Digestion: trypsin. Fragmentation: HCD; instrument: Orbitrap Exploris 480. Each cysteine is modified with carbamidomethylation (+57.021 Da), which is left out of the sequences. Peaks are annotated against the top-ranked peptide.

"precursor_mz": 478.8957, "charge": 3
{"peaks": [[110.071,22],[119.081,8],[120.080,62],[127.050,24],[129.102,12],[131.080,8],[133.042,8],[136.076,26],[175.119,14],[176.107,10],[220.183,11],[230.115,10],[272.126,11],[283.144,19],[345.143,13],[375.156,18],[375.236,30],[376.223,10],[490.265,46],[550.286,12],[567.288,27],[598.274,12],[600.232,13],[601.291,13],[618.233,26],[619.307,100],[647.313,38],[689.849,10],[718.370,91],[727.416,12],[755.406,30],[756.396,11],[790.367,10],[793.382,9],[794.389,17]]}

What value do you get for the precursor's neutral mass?
The value is 1433.665 Da, the product of (m/z − 1.00728) and 3.

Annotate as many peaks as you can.
y(1) 175.119, y(3) 375.236, y(4) 490.265, y(5) 619.307, y(6) 718.370, b(4) 375.156, b(6) 618.233, y(5)-H2O 601.291, b(6)-H2O 600.232, a(2) 131.080, int. TQ 230.115, int. DTQ 345.143

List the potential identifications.
SADTQDVVEDSLR
Est. probability: 99%
Close rivals: -

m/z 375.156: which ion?
m/z 375.156 corresponds to b(4), i.e. the first 4 residues (SADT), charge 1+.

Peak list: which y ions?
y1, y3, y4, y5 and y6.

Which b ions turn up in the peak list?
b4 and b6.

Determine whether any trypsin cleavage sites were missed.
There are none.